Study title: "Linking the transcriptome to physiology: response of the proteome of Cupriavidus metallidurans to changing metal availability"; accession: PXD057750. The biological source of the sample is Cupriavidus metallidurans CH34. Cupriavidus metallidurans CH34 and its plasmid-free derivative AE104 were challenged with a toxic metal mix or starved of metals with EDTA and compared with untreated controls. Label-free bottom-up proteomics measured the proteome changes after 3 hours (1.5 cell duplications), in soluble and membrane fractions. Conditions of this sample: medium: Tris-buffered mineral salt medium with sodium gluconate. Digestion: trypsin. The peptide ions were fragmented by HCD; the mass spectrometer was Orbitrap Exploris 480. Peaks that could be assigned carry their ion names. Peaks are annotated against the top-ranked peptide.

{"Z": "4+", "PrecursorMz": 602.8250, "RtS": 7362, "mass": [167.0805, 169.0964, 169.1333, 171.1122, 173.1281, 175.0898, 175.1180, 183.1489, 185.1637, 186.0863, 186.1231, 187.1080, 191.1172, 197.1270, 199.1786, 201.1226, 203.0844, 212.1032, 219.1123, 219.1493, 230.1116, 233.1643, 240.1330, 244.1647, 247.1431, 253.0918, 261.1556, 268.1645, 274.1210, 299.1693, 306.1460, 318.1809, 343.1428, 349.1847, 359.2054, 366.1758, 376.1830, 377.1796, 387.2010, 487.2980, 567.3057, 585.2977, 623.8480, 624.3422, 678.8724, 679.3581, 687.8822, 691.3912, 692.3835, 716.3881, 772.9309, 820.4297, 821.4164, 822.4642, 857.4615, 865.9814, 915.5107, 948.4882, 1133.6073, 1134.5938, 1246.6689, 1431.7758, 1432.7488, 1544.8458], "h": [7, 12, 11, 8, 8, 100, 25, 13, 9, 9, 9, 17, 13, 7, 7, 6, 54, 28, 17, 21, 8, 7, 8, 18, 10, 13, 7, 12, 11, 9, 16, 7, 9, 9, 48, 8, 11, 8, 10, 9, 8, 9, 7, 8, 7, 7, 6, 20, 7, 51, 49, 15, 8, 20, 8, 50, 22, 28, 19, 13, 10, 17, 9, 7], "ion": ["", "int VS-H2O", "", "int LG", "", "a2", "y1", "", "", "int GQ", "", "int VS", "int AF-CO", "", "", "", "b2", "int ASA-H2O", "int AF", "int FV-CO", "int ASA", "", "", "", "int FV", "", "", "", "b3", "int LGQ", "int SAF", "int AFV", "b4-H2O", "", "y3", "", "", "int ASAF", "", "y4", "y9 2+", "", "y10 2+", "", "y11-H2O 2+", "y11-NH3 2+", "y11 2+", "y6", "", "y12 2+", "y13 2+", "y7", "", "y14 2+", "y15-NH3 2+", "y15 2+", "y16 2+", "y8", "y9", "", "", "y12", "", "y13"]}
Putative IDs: {"AMASAFVSVLGQLK(+57.02)QEGFKPSR": "90%"}
Elemental formula: C107H174N30O31S
Calculated mass: 2407.2682 Da
Precursor error: +1.1 ppm
Cleavages seen: 16 of 21